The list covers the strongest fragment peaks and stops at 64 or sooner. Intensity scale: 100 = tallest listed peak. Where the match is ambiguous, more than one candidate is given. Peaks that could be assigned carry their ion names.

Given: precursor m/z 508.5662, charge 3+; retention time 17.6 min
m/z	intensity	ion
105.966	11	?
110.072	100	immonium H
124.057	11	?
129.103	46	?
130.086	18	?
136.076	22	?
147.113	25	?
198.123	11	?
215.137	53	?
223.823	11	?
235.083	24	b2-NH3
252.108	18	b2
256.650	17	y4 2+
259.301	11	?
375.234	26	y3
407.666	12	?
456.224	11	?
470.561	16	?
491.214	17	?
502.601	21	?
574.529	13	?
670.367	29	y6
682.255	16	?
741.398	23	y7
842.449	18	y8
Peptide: NHDDEATAGTHLSR
Assignment confidence: high, 90%
Other candidates: none found
Elemental formula: C60H94N22O25
Error: +0.5 ppm
Precursor neutral mass: 1522.677 Da
Order not fixed by the main ion series: N1-H2, D3-A6, G9-T10, L12-R14

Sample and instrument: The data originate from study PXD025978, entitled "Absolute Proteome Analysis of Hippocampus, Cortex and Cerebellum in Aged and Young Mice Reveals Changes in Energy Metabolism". Taxonomy: Mus musculus. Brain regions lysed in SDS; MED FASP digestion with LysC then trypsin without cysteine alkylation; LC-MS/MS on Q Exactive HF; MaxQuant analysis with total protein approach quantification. Recorded for this sample: strain: C57BL/10J; extract: SDS lysate, MED FASP LysC and trypsin digest. Enzymatic digestion was performed using trypsin. Measured on Q Exactive HF (HCD).